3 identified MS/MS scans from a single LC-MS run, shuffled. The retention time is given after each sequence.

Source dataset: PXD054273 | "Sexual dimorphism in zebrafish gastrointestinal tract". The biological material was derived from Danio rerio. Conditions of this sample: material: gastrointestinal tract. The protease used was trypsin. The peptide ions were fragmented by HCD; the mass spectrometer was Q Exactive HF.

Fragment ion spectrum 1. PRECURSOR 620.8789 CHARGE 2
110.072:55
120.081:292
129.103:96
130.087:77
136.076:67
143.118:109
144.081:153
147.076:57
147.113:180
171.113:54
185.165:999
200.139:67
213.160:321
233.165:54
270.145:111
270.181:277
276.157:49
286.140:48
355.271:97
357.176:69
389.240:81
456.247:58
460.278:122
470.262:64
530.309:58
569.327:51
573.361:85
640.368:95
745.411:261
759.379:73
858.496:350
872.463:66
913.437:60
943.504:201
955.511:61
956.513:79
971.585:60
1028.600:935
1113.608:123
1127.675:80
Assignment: LVGLLD[Carbamidomethyl]LALEK
ID confidence: 90%
Labelled peaks: 147.113 y1, 276.157 y2, 389.240 y3, 460.278 y4, 573.361 y5, 745.411 y6, 858.496 y7, 971.585 y8, 1028.600 y9, 1127.675 y10, 213.160 b2, 270.181 b3, 129.103 y1-H2O, 130.087 y1-NH3, 185.165 a2, 143.118 internal-GL-CO, 171.113 internal-GL, 286.140 internal-LD[Carbamidomethyl], 357.176 internal-D[Carbamidomethyl]LA, 456.247 internal-GLLD[Carbamidomethyl], 470.262 internal-LD[Carbamidomethyl]LA
Eluted at 72.3 min

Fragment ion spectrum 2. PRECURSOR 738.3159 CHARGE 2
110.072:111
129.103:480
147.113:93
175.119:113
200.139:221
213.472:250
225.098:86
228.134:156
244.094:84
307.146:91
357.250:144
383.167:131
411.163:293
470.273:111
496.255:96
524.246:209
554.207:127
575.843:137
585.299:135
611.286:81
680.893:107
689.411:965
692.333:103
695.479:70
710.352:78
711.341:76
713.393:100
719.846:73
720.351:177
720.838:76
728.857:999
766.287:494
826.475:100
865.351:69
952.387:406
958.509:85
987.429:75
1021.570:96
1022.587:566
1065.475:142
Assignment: SADHISVPDSC[Carbamidomethyl]C[Carbamidomethyl]K
ID confidence: 99%
Labelled peaks: 147.113 y1, 307.146 y2, 554.207 y4, 766.287 y6, 865.351 y7, 952.387 y8, 1065.475 y9, 411.163 b4, 524.246 b5, 611.286 b6, 710.352 b7, 129.103 y1-H2O, 692.333 b7-H2O, 383.167 a4, 496.255 a5, 110.072 imm(H)
Eluted at 13.8 min

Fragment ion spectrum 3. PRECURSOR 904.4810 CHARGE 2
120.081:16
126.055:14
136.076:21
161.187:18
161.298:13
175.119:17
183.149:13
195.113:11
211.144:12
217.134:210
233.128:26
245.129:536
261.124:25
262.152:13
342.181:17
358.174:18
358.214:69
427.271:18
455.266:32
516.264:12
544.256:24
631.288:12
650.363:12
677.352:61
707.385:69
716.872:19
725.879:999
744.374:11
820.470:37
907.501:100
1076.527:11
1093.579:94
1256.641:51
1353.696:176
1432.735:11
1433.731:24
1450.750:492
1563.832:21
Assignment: PFIPPYWSLGFQISR
ID confidence: 99%
Labelled peaks: 175.119 y1, 262.152 y2, 650.363 y5, 707.385 y6, 820.470 y7, 907.501 y8, 1093.579 y9, 1256.641 y10, 1353.696 y11, 677.352 y11^2, 1450.750 y12, 725.879 y12^2, 1563.832 y13, 245.129 b2, 358.214 b3, 455.266 b4, 1433.731 b12, 1432.735 y12-H2O, 716.872 y12-H2O^2, 217.134 a2, 427.271 a4, 183.149 internal-IP-CO, 195.113 internal-PP, 211.144 internal-IP, 233.128 internal-PY-CO, 261.124 internal-PY, 358.174 internal-PPY, 544.256 internal-PPYW, 631.288 internal-PPYWS, 744.374 internal-PPYWSL, 120.081 imm(F), 136.076 imm(Y)
Eluted at 74.8 min